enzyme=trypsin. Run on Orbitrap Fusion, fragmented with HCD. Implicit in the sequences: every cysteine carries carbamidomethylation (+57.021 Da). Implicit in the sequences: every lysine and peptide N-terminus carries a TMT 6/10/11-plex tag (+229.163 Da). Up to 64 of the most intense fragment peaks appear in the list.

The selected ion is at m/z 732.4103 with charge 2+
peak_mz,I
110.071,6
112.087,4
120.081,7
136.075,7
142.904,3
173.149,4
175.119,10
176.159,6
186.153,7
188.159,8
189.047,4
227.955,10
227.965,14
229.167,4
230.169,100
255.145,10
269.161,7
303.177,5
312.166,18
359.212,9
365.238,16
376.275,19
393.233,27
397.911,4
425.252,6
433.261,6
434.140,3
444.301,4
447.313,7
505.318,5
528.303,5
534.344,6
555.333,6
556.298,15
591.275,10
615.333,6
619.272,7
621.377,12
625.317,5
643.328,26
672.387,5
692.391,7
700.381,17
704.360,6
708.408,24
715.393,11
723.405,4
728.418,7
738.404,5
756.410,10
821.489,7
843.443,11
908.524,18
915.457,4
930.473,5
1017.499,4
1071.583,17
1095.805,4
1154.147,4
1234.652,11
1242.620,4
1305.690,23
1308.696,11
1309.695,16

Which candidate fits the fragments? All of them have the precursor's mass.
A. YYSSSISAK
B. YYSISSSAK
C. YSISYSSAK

Chosen: B (YYSISSSAK).

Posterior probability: 0.99
Identified fragments:
230.169,cleaved tag
393.233,b1
643.328,b3
708.408,y5
376.275,y1
908.524,y7
1071.583,y8
365.238,a1
556.298,b2
621.377,y4
843.443,b5
756.410,b4
136.075,imm(Y)
728.418,a4
821.489,y6
447.313,y2
615.333,a3
534.344,y3
528.303,a2
738.404,b4-H2O
625.317,b3-H2O
930.473,b6
1017.499,b7
723.405,parent-H2O²⁺